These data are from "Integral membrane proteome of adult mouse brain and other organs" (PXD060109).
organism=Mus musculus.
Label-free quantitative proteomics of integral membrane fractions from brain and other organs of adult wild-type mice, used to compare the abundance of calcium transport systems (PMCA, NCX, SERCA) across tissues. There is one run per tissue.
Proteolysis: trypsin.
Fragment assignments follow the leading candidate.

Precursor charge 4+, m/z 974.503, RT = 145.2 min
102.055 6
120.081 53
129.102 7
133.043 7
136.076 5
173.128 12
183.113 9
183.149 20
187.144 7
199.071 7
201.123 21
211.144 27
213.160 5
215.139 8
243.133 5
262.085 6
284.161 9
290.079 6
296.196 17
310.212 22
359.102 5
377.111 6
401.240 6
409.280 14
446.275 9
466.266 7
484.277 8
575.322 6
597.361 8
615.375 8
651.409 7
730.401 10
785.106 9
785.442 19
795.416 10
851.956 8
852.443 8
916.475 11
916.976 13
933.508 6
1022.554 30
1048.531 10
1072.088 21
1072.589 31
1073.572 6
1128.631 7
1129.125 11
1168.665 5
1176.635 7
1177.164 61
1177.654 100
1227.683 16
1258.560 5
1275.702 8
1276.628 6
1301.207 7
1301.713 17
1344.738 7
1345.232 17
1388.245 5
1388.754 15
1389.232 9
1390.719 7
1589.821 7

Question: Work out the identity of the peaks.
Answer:
mz,ion
102.055,imm. E
120.081,imm. F
129.102,y(1)-H2O
133.043,imm. C(cam)
173.128,a(2)
183.113,b(2)-H2O
183.149,internal-PL-CO
187.144,internal-TL-CO
201.123,b(2)
211.144,internal-PL
213.160,internal-LV
215.139,internal-TL
243.133,internal-IE
262.085,internal-TC[Carbamidomethyl]
290.079,internal-C[Carbamidomethyl]E
296.196,b(3)-H2O
310.212,internal-PLV
359.102,internal-DTC[Carbamidomethyl]-H2O
377.111,internal-DTC[Carbamidomethyl]
401.240,b(4)
409.280,internal-PLVV
446.275,y(3)
484.277,b(5)-H2O
575.322,y(4)
597.361,b(6)-H2O
615.375,b(6)
651.409,internal-PLVVIE
730.401,b(7)
785.106,y(20)^3
785.442,y(20)^3 M+1
795.416,y(13)^2
851.956,y(14)^2
916.475,y(15)^2
916.976,y(15)^2 M+1
933.508,y(7)
1022.554,y(17)^2
1048.531,y(8)
1072.088,y(18)^2
1072.589,y(18)^2 M+1
1128.631,y(19)^2
1129.125,y(19)^2 M+1
1176.635,y(9)
1177.164,y(20)^2
1227.683,y(21)^2
1275.702,y(10)
1301.207,y(22)^2
1301.713,y(22)^2 M+1
1344.738,y(23)^2
1345.232,y(23)^2 M+1
1388.245,y(24)^2
1388.754,y(24)^2 M+1
1390.719,y(11)
1589.821,y(13)

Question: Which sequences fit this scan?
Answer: VTLSTLDTC[Carbamidomethyl]ESSFTPLVVIELAQDVKDETKEWLK, 0.99